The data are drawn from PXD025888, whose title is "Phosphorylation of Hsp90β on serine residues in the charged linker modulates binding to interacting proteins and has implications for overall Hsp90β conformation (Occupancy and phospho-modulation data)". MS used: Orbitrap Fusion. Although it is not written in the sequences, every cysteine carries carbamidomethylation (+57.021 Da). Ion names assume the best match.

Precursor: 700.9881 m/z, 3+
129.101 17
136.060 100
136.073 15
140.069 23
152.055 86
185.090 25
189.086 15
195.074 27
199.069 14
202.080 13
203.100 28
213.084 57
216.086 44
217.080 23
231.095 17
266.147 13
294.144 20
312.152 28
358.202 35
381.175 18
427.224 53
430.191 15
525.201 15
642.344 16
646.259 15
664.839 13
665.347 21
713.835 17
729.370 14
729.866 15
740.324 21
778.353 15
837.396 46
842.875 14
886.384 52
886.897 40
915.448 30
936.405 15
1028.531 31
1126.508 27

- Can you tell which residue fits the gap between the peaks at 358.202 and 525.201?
  Observed 166.999, residue mass 166.998, matched to serine (S) with phosphorylation.

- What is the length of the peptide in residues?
  18 residues in total.

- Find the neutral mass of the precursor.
  It comes to 2099.942 Da, via (m/z − 1.00728) × 3.

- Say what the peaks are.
  358.20 y3, 525.20 y4, 740.32 y6, 1126.51 y9, 713.84 y12++, 778.35 y13++, 842.88 y14++, 886.38 y15++, 231.10 b2, 129.10 y1-H2O, 642.34 y6-H3PO4, 915.45 y8-H3PO4, 1028.53 y9-H3PO4, 664.84 y12-H3PO4++, 729.37 y13-H3PO4++, 837.40 y15-H3PO4++, 213.08 b2-H2O, 312.15 b3-H2O, 203.10 a2, 189.09 internal-SE-CO, 199.07 internal-SE-H2O, 202.08 internal-SN, 217.08 internal-SE, 430.19 internal-ESNV, 665.35 y12-H3PO4++ iso1, 729.87 y13-H3PO4++ iso1, 886.90 y15++ iso1

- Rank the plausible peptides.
  ETVSEESNVLCLSKS[Phospho]PNK
Chance of being right: 95%

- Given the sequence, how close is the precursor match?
  Referenced to the computed m/z of 700.9888, the error is -1.0 ppm.

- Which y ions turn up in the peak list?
  y3, y4, y6, y9, y12, y13, y14 and y15.

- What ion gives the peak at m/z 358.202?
  m/z 358.202 is labelled y3, which refers to the last 3 residues (PNK), charge 1+.

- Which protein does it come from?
  Elongation factor 2 (EEF2, P13639), residues 581 to 598.